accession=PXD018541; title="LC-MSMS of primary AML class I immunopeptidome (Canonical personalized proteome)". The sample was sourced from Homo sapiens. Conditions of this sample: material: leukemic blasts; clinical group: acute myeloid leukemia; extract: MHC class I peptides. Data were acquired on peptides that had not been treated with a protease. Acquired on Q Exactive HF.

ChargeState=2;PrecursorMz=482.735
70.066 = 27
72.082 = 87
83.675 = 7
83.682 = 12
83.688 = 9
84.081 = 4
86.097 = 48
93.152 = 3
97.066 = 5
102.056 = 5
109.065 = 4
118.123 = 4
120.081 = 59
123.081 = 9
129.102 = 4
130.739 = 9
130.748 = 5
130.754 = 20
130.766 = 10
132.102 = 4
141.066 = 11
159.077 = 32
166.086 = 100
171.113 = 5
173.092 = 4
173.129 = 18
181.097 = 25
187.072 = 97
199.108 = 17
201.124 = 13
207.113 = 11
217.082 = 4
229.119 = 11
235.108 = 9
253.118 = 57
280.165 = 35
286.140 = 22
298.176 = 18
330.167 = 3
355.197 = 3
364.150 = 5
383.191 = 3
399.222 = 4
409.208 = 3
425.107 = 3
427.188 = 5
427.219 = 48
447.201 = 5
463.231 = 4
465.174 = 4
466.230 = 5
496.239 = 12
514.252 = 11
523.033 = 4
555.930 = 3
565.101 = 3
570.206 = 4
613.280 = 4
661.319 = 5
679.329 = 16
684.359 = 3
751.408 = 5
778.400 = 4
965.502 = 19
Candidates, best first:
#1 GEVPTVESF (99%)
Molecular formula: C43H65N9O16
Theoretical neutral mass: 963.4549 Da
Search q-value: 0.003
Species: Homo sapiens
Residues whose order the peaks leave open: G1-E2, T5-E7
Labelled peaks: y1 at 166.086, y2 at 253.118, y6 at 679.329, y7 at 778.400, b2 at 187.072, b3 at 286.140, b4 at 383.191, y2-H2O at 235.108, y3-H2O at 364.150, y6-H2O at 661.319, b5-H2O at 466.230, a2 at 159.077, a4 at 355.197, internal PT-CO at 171.113, internal TV-CO at 173.129, internal PT-H2O at 181.097, internal PT at 199.108, internal TV at 201.124, internal ES at 217.082, internal EV at 229.119, internal VPT-H2O at 280.165, internal VPT at 298.176, internal TVE at 330.167, internal EVPT at 427.219, internal PTVES at 514.252, imm(P) at 70.066, imm(V) at 72.082, imm(E) at 102.056, imm(F) at 120.081